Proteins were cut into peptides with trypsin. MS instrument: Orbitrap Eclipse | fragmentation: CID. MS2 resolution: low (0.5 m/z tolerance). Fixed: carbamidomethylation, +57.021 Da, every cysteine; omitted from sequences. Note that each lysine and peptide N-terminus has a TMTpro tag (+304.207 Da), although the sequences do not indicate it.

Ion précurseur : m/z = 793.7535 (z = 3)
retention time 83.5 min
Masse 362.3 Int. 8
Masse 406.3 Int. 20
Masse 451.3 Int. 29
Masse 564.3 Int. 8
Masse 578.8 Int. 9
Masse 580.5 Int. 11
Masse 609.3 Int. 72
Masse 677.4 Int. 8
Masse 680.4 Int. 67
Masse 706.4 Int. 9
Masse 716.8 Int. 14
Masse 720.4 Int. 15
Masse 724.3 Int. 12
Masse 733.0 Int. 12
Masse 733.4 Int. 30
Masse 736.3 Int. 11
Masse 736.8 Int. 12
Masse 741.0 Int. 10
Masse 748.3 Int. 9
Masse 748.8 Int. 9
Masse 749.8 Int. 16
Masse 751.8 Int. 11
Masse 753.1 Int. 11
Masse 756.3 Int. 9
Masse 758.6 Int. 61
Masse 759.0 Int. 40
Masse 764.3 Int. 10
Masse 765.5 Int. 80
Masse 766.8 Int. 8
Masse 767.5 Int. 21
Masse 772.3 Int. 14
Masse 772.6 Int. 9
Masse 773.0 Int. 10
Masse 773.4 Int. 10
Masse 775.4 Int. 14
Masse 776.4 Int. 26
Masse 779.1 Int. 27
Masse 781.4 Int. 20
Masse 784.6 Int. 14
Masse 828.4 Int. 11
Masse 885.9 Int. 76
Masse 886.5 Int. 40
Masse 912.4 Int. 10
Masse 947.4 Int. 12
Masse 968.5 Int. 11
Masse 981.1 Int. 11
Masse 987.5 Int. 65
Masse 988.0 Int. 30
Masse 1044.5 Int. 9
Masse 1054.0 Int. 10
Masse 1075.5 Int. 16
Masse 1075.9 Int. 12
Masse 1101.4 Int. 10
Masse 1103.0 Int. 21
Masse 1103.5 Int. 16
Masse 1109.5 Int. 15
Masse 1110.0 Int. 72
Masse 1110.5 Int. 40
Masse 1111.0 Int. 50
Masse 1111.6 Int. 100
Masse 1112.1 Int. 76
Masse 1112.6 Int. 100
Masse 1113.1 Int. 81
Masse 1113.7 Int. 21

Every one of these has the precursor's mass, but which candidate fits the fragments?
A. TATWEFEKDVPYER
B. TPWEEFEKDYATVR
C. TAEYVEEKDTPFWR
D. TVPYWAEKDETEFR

B (TPWEEFEKDYATVR).

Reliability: 0.99
Marked peaks:
* 609.3 = y5
* 724.3 = y6
* 578.8 = y7^2+
* 716.8 = y9^2+
* 781.4 = y10^2+
* 987.5 = y13^2+
* 406.3 = b1
* 947.4 = b5
* 828.4 = b8^2+
* 885.9 = b9^2+
* 1103.0 = b13^2+
* 706.4 = y6-H2O